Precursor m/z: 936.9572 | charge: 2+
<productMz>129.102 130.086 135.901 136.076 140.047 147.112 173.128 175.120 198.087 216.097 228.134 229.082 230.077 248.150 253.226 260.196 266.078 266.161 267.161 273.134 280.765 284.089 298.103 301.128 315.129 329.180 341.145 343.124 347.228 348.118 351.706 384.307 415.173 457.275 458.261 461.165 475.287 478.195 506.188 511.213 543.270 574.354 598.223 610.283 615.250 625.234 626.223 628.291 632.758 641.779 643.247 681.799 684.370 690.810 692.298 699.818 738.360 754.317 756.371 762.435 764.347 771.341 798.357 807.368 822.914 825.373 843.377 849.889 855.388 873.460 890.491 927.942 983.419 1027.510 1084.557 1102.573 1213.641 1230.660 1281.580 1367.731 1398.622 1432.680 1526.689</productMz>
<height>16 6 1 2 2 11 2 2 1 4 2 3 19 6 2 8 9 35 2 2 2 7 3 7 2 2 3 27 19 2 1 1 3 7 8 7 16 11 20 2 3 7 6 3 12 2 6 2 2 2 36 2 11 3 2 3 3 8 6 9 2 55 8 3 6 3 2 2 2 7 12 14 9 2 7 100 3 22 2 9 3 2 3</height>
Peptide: (ac)-ADNYHKPDQSTVQSLK
Confidence: 0.99
Alternative assignments: none
Modifications: acetylation on the N-terminus
Chemical formula: C80H125N23O29
Monoisotopic mass: 1871.9014 Da
Precursor error: -0.8 ppm
Explained intensity: 87%
Source protein: transketolase (NEMVEDRAFT_v1g162417, A7RT86)
Location: 2-17
Stretches of unproven order: A1-D2, P7-D8, S10-T11
Interpreted peaks:
y1-H2O 129.102
y1-NH3 130.086
imm. Y 136.076
y1 147.112
int(QS-H2O) 198.087
int(QS) 216.097
int(VQ) 228.134
b2 229.082
int(DN) 230.077
y2 260.196
int(HK) 266.161
int(YH-CO) 273.134
int(YH) 301.128
a3 315.129
int(TVQ) 329.180
int(PDQ) 341.145
b3 343.124
y3 347.228
int(NYH) 415.173
y4-H2O 457.275
y4-NH3 458.261
y4 475.287
a4 478.195
b4 506.188
int(NYHK) 543.270
y5 574.354
a5 615.250
b5-H2O 625.234
b5-NH3 626.223
int(PDQSTV) 628.291
b5 643.247
y12²⁺ 684.370
b12-H2O²⁺ 690.810
b12²⁺ 699.818
b6-NH3 754.317
y7 762.435
b6 771.341
b14-H2O²⁺ 798.357
b14²⁺ 807.368
y14²⁺ 822.914
b15-NH3²⁺ 855.388
y8-NH3 873.460
y8 890.491
prec-H2O²⁺ 927.942
b8 983.419
y10-H2O 1084.557
y10 1102.573
y11-NH3 1213.641
y11 1230.660
y12 1367.731
b12 1398.622
b13 1526.689

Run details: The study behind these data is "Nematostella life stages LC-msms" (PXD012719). The sample analysed here came from Nematostella vectensis. The proteins underwent trypsin digestion. Instrument = Q Exactive; fragmentation = HCD.